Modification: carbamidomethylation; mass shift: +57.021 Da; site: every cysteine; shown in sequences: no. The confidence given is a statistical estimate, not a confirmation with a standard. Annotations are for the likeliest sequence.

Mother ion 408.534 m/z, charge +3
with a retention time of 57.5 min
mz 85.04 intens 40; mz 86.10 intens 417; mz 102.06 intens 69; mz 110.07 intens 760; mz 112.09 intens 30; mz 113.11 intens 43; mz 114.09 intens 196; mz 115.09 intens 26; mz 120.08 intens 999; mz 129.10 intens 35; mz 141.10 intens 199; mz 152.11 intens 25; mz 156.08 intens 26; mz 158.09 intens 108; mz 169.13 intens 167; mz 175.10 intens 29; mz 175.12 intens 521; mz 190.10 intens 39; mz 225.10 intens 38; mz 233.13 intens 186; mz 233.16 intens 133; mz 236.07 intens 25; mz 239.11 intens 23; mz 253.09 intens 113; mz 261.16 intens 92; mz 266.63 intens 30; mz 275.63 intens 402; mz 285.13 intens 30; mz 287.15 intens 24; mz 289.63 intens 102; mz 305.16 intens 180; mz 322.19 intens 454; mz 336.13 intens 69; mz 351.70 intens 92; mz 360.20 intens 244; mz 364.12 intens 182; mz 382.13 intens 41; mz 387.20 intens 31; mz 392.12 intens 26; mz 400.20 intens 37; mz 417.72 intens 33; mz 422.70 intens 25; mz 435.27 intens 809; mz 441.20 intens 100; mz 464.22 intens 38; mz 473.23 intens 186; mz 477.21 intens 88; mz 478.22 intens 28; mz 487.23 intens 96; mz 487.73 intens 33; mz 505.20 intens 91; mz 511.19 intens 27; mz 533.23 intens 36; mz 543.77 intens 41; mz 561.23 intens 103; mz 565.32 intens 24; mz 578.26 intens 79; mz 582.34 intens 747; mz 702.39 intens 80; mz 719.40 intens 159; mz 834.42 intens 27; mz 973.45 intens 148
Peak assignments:
175.12	y1
322.19	y2
435.27	y3
582.34	y4
719.40	y5
360.20	y5^2+
834.42	y6
417.72	y6^2+
158.09	y1-NH3
305.16	y2-NH3
565.32	y4-NH3
473.23	y7-H2O^2+
441.20	b4-CH4SO
578.26	b5-CH4SO
233.13	a2
387.20	parent-CH4SO^3+
225.10	DH-CO internal
253.09	DH internal
261.16	FL internal
285.13	HF internal
364.12	EDH-H2O internal
382.13	EDH internal
86.10	imm L/I
102.06	imm E
110.07	imm H
112.09	imm R-NH3
120.08	imm F
Leading candidate: M[+15.9949]IEDHFLFR
Posterior probability: 99%
Monoisotopic mass: 1222.5805 Da
Intensity explained: 72%
Neutral mass: 1222.580 Da

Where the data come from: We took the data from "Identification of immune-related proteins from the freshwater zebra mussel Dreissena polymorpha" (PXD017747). The sample was sourced from Dreissena polymorpha. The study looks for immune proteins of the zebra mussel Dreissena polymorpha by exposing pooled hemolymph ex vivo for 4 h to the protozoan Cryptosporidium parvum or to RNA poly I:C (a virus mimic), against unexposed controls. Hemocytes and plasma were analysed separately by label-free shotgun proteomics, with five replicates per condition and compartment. The proteins underwent trypsin digestion. MS/MS acquired on Q Exactive HF.